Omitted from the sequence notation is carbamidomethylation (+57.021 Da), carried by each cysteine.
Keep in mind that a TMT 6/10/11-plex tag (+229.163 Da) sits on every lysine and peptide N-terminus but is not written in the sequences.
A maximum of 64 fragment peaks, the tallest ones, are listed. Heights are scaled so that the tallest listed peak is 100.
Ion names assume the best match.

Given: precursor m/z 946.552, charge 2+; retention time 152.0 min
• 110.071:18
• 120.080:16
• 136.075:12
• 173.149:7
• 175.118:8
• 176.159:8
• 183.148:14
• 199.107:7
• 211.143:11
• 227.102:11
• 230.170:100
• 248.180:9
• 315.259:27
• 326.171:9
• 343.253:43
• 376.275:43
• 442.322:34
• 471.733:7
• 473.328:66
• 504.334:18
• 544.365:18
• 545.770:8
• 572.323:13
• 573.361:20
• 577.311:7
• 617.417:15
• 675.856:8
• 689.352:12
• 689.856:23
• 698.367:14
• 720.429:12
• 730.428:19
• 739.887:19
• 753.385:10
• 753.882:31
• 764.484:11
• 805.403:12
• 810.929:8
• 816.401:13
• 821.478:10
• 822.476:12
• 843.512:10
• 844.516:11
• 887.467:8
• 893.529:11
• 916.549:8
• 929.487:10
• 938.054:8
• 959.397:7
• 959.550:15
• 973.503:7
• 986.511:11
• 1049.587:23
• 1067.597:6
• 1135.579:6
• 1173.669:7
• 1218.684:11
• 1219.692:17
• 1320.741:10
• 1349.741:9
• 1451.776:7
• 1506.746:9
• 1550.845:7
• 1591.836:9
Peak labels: y1 +K (376.275) | y2 +P (473.328) | y3 +A (544.365) | y5 +GE (730.428) | y6 +I (843.512) | b1 +I (343.253) | b2 +V (442.322) | b3 +M (573.361) | b4 +F (720.429) | b5 +T (821.478) | b7 +ID (1049.587) | b9 +IG (1219.692) | b6-H2O (916.549) | a1 (315.259) | Imm-F (120.080) | cleaved tag (230.170) | y6+i (844.516)
Call: IVMFTIDIGEAPK, 99%
Mods: only the fixed ones
Formula: C82[13C]8H148N16[15N]2O23S
Theoretical neutral mass: 1891.0895 Da
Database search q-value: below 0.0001
From protein: GOLD domain-containing protein (TMED2, A0ABI7ZMR5)
Protein positions: 105-117
Precursor neutral mass: 1891.089 Da
Stretches of unproven order: I6-D7

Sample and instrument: Sample origin: Felis catus. The sample: material: kidney cortex. The digesting enzyme was trypsin. The spectra were recorded on Orbitrap Fusion Lumos.